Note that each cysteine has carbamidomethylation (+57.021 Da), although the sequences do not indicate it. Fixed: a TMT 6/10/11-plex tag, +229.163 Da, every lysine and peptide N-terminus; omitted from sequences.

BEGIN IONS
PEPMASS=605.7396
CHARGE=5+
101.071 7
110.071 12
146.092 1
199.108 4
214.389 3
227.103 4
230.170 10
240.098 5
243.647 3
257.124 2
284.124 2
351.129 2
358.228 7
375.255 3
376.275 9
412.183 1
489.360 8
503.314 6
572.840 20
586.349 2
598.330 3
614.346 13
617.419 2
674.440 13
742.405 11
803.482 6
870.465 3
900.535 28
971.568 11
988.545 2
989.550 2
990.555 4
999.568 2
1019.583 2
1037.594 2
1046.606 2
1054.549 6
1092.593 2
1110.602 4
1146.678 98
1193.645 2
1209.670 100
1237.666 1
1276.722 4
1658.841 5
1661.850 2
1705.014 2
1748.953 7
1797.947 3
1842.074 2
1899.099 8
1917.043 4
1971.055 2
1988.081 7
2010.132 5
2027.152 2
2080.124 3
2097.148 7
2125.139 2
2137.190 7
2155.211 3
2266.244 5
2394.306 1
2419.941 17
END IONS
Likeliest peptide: QQQQQQQGHKAPAAHPEGQLK
How sure: confident, 99%
Molecular formula: C122[13C]12H217N38[15N]3O38; Error: -0.2 ppm; Share of listed intensity explained: 39%; Order taken from the database: K10-A11, P12-A13
Fragment annotation: imm(Q) (101.071), imm(H) (110.071), intact tag (230.170), internal PEG (284.124), b1 (358.228), y1 (376.275), internal PEGQ (412.183), y2 (489.360), a3 (586.349), b3 (614.346), y3 (617.419), y4 (674.440), b4 (742.405), y5 (803.482), b5 (870.465), y6 (900.535), y7-H2O (1019.583), y7 (1037.594), y10 (1276.722), y12 (1705.014), b11 (1748.953), y13 (1842.074), y14 (1899.099), b13 (1917.043), b14-NH3 (1971.055), b14 (1988.081), y15-NH3 (2010.132), y15 (2027.152), a15 (2097.148), b15 (2125.139), y16-H2O (2137.190), y16 (2155.211), y17-NH3 (2266.244), y18-NH3 (2394.306)

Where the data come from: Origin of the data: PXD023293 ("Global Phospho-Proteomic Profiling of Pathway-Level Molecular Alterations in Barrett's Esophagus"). The sample comes from Homo sapiens. Sample details: material: esophageal biopsy; multiplexed: Barrett's esophagus, paired adjacent normal and non-Barrett's control biopsies. The proteins underwent trypsin digestion. What were the spectra measured on? Q Exactive HF-X. These are deconvoluted peaks, so an ion of higher charge, the precursor included, can appear at its 1+ m/z.